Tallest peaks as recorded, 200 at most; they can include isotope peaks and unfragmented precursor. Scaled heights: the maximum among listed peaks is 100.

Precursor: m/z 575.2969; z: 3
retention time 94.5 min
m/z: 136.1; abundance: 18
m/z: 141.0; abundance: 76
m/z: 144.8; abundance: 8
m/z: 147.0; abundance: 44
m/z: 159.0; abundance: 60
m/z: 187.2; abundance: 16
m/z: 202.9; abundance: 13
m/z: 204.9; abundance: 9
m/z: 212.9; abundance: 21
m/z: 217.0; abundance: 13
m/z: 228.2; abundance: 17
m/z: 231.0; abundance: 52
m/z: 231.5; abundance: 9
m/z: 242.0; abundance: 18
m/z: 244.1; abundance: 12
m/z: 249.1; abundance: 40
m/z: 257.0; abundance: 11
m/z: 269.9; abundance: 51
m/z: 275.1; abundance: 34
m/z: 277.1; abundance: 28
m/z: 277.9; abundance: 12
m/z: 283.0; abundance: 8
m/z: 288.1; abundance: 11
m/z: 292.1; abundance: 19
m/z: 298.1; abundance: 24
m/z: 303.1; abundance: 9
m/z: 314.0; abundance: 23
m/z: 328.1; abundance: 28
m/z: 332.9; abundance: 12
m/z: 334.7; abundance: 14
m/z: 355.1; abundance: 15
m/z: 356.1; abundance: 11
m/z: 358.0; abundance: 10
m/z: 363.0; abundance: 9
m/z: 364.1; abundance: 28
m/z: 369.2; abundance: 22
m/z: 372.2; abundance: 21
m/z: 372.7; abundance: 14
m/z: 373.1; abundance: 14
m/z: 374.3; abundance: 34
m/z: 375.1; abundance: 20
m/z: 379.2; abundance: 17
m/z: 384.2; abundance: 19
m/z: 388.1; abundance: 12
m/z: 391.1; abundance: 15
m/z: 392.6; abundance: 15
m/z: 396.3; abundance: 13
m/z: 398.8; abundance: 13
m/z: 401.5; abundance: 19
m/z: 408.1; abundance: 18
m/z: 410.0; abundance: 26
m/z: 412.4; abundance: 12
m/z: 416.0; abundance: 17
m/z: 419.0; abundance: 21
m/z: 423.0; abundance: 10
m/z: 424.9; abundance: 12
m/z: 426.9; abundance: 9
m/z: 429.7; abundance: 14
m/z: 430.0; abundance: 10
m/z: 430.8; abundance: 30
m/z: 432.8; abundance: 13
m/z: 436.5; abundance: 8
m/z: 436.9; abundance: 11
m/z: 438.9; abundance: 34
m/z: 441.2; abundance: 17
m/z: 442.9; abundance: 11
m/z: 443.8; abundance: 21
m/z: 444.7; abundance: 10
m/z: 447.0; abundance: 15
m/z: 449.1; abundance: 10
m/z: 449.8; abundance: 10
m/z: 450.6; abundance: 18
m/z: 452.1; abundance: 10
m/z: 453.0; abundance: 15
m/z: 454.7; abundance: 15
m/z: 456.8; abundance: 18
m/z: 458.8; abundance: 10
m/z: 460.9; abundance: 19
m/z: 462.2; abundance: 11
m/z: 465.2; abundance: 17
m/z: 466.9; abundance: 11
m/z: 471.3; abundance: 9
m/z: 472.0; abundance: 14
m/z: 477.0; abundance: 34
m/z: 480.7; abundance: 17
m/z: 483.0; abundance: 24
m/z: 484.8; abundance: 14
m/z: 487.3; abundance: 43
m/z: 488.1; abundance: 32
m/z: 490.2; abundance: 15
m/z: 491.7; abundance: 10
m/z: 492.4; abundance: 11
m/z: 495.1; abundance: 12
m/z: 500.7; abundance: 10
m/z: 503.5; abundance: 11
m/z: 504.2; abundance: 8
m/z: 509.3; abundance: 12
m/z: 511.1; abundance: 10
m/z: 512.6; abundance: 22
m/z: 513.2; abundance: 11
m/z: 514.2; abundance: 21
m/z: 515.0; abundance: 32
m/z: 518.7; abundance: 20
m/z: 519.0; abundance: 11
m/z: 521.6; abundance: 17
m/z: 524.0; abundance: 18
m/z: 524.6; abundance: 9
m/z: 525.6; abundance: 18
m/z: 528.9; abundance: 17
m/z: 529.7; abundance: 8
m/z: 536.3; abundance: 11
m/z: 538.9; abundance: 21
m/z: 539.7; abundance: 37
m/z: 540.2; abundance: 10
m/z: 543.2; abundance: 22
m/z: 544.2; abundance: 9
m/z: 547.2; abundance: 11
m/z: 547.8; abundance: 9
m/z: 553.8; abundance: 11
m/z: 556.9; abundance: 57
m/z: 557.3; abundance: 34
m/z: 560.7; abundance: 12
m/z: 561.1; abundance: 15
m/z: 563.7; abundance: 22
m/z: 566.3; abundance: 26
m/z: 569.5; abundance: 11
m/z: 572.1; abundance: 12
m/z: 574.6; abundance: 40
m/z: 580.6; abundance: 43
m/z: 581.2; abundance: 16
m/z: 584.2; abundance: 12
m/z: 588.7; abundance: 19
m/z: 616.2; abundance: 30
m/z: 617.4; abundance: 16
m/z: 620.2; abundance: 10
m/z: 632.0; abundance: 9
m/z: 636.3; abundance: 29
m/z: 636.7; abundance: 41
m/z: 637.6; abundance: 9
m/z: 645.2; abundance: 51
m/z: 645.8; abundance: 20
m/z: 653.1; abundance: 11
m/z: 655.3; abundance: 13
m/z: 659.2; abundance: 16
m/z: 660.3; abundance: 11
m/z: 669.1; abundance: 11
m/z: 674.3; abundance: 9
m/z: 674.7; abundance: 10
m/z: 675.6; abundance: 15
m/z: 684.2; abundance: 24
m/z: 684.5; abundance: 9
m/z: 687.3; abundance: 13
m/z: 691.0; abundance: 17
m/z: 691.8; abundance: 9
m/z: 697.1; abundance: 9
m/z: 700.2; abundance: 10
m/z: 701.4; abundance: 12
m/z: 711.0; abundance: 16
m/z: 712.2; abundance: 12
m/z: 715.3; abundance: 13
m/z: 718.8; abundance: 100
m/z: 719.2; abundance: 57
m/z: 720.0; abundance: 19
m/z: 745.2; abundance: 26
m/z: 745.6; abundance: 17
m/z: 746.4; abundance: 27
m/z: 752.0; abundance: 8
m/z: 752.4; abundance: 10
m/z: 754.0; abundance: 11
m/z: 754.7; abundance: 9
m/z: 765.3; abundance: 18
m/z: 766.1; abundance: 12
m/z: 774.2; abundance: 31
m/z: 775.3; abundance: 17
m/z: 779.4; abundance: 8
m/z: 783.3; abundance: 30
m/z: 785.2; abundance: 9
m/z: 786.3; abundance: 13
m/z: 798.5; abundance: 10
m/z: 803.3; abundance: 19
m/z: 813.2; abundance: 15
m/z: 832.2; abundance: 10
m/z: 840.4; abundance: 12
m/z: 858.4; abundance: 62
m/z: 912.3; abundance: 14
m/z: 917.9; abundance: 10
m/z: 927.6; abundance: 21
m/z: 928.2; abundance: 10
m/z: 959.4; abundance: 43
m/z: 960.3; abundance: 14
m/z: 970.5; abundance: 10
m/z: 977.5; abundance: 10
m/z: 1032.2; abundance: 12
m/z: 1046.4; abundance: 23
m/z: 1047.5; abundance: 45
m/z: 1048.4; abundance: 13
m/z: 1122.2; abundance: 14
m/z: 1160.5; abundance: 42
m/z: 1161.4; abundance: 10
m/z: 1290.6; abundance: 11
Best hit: GTEFENSTLEEIVKK, confident
Modified residues: none; Calculated mass: 1722.8676 Da; Cleavages seen: 12 of 14; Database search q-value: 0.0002; Species: Cupriavidus necator; Measured neutral mass: 1722.869 Da
Fragment ions:
b2-H2O: 141.0
y1: 147.0
b2: 159.0
y2: 275.1
b3: 288.1
y3: 374.3
y7^2: 429.7
y11^3: 430.8
y4: 487.3
b9^2: 490.2
y10^2: 580.6
y5: 616.2
y5 isotope: 617.4
y11^2: 645.2
y12^2: 718.8
b7: 765.3
y13^2: 783.3
y7: 858.4
y8: 959.4
y8 isotope: 960.3
y10: 1160.5
y10 isotope: 1161.4

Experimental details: The sample originates from Cupriavidus necator H16. Experimental condition: strain: H16 (ATCC 17699); material: cell pellet; medium: defined minimal medium DSM 55 modified. Digestion: trypsin. Note that the instrument was Orbitrap Fusion Lumos. Expect fragment mass errors of up to 0.5 m/z.